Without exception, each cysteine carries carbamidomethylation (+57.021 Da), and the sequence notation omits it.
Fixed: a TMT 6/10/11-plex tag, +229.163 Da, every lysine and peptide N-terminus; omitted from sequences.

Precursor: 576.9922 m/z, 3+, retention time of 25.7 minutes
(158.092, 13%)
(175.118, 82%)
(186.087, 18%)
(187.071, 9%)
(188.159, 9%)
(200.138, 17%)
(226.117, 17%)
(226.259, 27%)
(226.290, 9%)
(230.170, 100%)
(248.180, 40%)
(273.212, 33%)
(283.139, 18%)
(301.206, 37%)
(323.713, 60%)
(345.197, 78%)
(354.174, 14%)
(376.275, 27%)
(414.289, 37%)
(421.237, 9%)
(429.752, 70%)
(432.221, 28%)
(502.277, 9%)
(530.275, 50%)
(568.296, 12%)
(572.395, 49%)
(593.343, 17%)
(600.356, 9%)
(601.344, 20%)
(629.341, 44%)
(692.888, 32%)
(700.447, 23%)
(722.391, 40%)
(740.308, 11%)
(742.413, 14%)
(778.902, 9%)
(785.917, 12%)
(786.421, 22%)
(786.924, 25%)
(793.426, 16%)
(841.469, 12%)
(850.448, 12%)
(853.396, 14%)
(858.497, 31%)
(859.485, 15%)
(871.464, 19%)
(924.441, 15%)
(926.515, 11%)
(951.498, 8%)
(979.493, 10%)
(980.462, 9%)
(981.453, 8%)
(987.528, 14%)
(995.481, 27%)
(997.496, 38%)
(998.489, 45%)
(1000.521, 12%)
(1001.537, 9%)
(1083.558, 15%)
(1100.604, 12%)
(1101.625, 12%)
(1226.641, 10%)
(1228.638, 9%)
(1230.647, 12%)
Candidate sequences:
#1 N(deam)GQVIEPDKNR | 0.99
Calculated monoisotopic mass: 1727.9572 Da | Precursor error: -1.4 ppm | Share of listed intensity explained: 42% | Protein match: Zinc finger CCCH domain-containing protein 7A (ZC3H7A, Q8IWR0) | Species: Homo sapiens | Order not shown by the fragments: G2-Q3, P7-D8, K9-N10
Peak assignments: 175.118 = y(1) | 323.713 = y(3) 2+ | 858.497 = y(5) | 429.752 = y(5) 2+ | 987.528 = y(6) | 600.356 = y(8) 2+ | 692.888 = y(10) 2+ | 345.197 = b(1) | 530.275 = b(3) | 629.341 = b(4) | 871.464 = b(6) | 1083.558 = b(8) | 158.092 = y(1)-NH3 | 841.469 = y(5)-NH3 | 421.237 = y(5)-NH3 2+ | 951.498 = b(7)-NH3 | 502.277 = a(3) | 230.170 = cleaved tag

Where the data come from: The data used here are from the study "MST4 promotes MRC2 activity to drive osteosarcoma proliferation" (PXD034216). The sample is from Homo sapiens. Cell pellets lysed in SDT buffer, FASP trypsin digestion, TMT 6-plex labelling, high-pH reverse-phase fractionation, nanoLC C18 separation, Orbitrap data-dependent top10 HCD acquisition in positive mode. Recorded for this sample: strain: SaOS-2; material: osteosarcoma cells; tmt mix: MST4 overexpression and empty vector control, three replicates each. Proteins were subjected to digestion with trypsin. Tandem mass spectra were obtained on Orbitrap Fusion by means of HCD fragmentation.